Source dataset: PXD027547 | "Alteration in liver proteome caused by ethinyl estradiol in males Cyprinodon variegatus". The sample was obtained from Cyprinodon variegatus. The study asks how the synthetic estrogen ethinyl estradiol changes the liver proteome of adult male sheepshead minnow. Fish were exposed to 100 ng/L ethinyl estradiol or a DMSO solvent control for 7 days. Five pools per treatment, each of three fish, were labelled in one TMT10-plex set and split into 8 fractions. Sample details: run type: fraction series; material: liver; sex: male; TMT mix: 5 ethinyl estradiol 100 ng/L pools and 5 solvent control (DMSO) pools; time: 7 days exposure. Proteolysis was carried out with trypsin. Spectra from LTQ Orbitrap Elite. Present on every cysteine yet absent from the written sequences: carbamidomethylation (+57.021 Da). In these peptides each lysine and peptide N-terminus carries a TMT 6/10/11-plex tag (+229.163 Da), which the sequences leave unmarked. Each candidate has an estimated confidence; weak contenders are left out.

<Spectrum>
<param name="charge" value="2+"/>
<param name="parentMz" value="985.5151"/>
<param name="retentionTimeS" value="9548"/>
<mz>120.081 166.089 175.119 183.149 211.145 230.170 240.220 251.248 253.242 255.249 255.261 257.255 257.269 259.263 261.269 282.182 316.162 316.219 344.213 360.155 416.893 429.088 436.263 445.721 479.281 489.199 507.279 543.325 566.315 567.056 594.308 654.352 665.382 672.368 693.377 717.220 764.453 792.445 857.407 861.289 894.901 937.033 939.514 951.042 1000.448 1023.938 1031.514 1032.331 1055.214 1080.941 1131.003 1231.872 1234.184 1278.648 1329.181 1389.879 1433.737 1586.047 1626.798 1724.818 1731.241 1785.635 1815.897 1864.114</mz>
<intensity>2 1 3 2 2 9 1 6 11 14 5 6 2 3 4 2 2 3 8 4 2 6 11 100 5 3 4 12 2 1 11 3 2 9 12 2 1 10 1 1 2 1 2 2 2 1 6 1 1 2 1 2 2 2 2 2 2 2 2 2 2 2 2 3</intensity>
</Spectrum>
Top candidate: NYSVVFPFDEPLASR
P(correct): 0.99
Modified residues: only the fixed ones
Calculated monoisotopic mass: 1969.0148 Da
Matched intensity: 34%
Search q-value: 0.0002
Neutral mass: 1969.016 Da
Residues whose order the peaks leave open: P7-D9, P11-S14
Annotation: 120.081 = imm. F | 175.119 = y1 | 230.170 = tag ion | 282.182 = int(PLA) | 316.162 = y3-NH3 | 316.219 = a1 | 344.213 = b1 | 360.155 = int(PFD) | 479.281 = a2 | 489.199 = int(PFDE) | 507.279 = b2 | 543.325 = y5 | 566.315 = a3 | 594.308 = b3 | 654.352 = y6-H2O | 665.382 = a4 | 672.368 = y6 | 693.377 = b4 | 764.453 = a5 | 792.445 = b5 | 939.514 = b6 | 1031.514 = y9